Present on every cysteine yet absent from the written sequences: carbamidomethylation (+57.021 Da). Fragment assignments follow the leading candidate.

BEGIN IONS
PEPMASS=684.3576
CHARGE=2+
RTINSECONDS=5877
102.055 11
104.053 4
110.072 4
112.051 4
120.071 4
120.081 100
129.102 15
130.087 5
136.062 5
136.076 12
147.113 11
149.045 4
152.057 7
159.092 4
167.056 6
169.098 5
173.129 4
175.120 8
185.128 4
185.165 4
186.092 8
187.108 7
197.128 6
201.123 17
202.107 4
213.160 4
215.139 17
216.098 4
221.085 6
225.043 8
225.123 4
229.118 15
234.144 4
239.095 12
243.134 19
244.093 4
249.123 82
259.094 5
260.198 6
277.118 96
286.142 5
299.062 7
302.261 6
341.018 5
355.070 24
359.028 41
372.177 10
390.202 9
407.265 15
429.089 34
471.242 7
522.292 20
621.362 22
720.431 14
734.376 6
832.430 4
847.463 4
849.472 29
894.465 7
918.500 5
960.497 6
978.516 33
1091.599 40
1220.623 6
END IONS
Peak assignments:
- imm. E, 102.055
- imm. F, 120.081
- y1-H2O, 129.102
- y1-NH3, 130.087
- y1, 147.113
- EV-CO internal, 201.123
- EL-CO internal, 215.139
- EL-H2O internal, 225.123
- EV internal, 229.118
- EL internal, 243.134
- a2, 249.123
- EE internal, 259.094
- y2, 260.198
- b2, 277.118
- ELE internal, 372.177
- b3, 390.202
- y3, 407.265
- LEEV internal, 471.242
- y4, 522.292
- y5, 621.362
- y6, 720.431
- y7, 849.472
- y8-H2O, 960.497
- y8, 978.516
- y9, 1091.599
Leading candidate: FELEEVVDFLK (prob. 99%)
Modifications: none
Molecular formula: C65H98N12O20
Theoretical neutral mass: 1366.7020 Da
Precursor error: -1.0 ppm
Explained intensity: 67%
Bonds covered: 9 of 10
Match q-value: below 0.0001
From protein: FtsH protease (FTSH, D8LBE1)
Species: Ectocarpus siliculosus
Measured neutral mass: 1366.701 Da
Residues the ladder does not order: F1-E2

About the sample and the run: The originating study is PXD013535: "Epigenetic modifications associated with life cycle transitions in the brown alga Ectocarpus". Species of origin: Ectocarpus siliculosus. Experimental condition: strain: Ec32; material: histones from isolated nuclei; extract: acid-extracted histones, SDS-PAGE gel band, protease digest. enzyme=trypsin. The spectra come from Q Exactive HF-X, and fragmentation was by HCD.